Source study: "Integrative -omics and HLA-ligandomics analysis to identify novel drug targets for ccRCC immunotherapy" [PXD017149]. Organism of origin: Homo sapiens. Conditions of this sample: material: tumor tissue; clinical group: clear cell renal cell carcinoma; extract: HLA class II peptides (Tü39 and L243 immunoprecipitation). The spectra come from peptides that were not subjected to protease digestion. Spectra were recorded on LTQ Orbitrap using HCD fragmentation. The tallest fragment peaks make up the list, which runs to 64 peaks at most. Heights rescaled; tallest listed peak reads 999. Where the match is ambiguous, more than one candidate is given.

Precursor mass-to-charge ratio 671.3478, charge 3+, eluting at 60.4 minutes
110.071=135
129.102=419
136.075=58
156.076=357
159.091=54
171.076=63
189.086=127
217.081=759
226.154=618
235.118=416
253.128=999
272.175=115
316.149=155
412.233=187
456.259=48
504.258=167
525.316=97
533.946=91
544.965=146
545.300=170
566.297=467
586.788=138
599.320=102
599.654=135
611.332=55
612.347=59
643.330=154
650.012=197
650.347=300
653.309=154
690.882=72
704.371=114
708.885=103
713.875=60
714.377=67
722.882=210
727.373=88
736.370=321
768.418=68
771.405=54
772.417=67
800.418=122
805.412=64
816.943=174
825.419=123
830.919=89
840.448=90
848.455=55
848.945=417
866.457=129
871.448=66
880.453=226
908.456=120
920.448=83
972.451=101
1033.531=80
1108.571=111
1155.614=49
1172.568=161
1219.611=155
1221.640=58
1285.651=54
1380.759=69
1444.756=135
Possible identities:
1. TDVPKWISIM[+15.9949]TERSVPH (0.99)
PTMs: oxidation on M10 | Explained intensity: 72% | Cleavages seen: 11 of 16 | Observed mass: 2011.022 Da | Order taken from the database: T1-D2, S8-I9, T11-S14
Annotated peaks: y1 = 156.08, y2 = 253.13, y7 = 825.42, y8 = 972.45, y10 = 1172.57, y10++ = 586.79, y11 = 1285.65, y11++ = 643.33, y12++ = 736.37, y13++ = 800.42, y14++ = 848.95, y14+++ = 566.30, y15+++ = 599.32, b2 = 217.08, b3 = 316.15, b6 = 727.37, b14++ = 830.92, b15++ = 880.45, y2-H2O = 235.12, y8-CH4SO = 908.46, y10-CH4SO = 1108.57, y11-CH4SO++ = 611.33, y12-CH4SO++ = 704.37, y13-CH4SO++ = 768.42, y14-CH4SO++ = 816.94, b15-H2O++ = 871.45, a2 = 189.09, parent-CH4SO+++ = 650.01, int(PK) = 226.15, int(PKW) = 412.23, int(PKWI) = 525.32, int(PKWIS) = 612.35, imm H = 110.07, imm W = 159.09, y15+++ 13C = 599.65, parent-CH4SO+++ 13C = 650.35